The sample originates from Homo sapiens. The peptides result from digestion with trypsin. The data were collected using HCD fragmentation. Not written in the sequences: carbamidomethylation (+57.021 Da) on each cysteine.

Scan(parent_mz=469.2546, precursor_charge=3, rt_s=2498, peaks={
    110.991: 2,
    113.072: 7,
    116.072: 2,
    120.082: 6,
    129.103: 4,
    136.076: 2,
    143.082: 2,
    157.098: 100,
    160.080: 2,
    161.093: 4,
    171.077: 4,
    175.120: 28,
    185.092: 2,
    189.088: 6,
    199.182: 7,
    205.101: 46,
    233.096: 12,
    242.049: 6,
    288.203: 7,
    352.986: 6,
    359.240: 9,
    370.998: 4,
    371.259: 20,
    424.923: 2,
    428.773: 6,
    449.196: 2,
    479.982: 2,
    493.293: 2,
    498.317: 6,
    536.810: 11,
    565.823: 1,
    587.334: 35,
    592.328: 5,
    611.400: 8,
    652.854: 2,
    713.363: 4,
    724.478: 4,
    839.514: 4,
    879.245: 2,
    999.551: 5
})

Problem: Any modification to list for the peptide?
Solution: None to report.

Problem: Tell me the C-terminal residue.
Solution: Arginine, i.e. R.

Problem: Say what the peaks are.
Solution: 175.12 -> y1, 288.20 -> y2, 359.24 -> y3, 371.26 -> y6 2+, 428.77 -> y7 2+, 493.29 -> y8 2+, 536.81 -> y9 2+, 587.33 -> y10 2+, 652.85 -> y11 2+, 233.10 -> b2, 498.32 -> y4-NH3, 611.40 -> y5-NH3, 724.48 -> y6-NH3, 839.51 -> y7-NH3, 205.10 -> a2, 161.09 -> int TS-CO, 171.08 -> int TS-H2O, 189.09 -> int TS

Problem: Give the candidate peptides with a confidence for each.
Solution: TMTSEDLLRALR
Confidence in the match: very high, 99%